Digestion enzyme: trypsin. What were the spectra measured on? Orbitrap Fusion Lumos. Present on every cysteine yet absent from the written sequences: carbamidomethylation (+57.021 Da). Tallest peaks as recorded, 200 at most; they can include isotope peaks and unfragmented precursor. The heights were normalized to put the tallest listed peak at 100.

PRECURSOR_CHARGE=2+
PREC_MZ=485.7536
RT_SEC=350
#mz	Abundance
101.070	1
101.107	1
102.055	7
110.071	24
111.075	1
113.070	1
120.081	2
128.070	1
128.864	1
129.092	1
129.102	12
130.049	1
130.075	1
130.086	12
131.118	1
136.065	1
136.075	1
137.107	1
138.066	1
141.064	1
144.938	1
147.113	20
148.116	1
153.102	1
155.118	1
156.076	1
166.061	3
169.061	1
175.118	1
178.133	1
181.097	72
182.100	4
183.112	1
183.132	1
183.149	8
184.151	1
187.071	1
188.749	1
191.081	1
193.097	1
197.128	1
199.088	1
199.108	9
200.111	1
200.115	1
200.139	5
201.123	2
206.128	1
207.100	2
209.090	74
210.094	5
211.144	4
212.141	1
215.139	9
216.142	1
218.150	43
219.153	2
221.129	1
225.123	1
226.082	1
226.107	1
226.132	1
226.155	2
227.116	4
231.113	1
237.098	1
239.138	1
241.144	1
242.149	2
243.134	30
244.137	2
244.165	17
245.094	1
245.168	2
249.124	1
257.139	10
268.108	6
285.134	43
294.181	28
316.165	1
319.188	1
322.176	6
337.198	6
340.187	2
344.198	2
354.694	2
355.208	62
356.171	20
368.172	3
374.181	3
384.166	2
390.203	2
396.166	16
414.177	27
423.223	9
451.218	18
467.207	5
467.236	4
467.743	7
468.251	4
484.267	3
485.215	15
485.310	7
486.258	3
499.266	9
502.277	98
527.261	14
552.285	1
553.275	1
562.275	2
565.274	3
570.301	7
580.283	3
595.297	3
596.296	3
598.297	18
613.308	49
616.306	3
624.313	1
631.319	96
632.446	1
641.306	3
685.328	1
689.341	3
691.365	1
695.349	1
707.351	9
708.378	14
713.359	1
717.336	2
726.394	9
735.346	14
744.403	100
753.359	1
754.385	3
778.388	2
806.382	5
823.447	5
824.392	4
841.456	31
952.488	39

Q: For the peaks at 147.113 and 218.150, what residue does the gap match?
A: Peak-to-peak difference 71.037; matches alanine (A), residue mass 71.037.

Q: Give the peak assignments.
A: y1 = 147.113 | y2 = 218.150 | y3 = 355.208 | y4 = 502.277 | y5 = 631.319 | y5^2 = 316.165 | y6 = 744.403 | y7 = 841.456 | b3 = 340.187 | b6 = 753.359 | b7 = 824.392 | y1-18 = 129.102 | y1-17 = 130.086 | y2-18 = 200.139 | y2-17 = 201.123 | y3-18 = 337.198 | y4-18 = 484.267 | y5-18 = 613.308 | y6-18 = 726.394 | y7-18 = 823.447 | b2-18 = 209.090 | b3-18 = 322.176 | b4-18 = 451.218 | b6-18 = 735.346 | b7-18 = 806.382 | a1 = 102.055 | a2 = 199.108 | internal PL-28 = 183.149 | internal PL = 211.144 | internal LE-28 = 215.139 | internal LE-18 = 225.123 | internal LE = 243.134 | internal FH-28 = 257.139 | internal FH = 285.134 | internal FHA = 356.171 | internal LEF = 390.203 | internal EFH-18 = 396.166 | internal EFH = 414.177 | internal EFHA = 485.215 | internal LEFH = 527.261 | internal PLEFH = 624.313 | internal PLEFHA = 695.349 | immonium K = 101.107 | immonium H = 110.071 | immonium F = 120.081 | immonium H isotope = 111.075 | y1 isotope = 148.116 | internal PL-28 isotope = 184.151 | a2 isotope = 200.111 | b2-18 isotope = 210.094 | internal LE-28 isotope = 216.142 | y2 isotope = 219.153 | internal LE isotope = 244.137

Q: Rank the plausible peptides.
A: EPLEFHAK
Confidence: almost certain

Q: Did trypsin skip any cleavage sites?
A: No missed cleavages.

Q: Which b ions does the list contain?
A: b3, b6 and b7.

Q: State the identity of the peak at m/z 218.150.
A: m/z 218.150 is labelled y2, which refers to the last 2 residues (AK), charge 1+.

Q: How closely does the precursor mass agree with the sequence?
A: The calculated m/z is 485.7533, so the error is +0.7 ppm.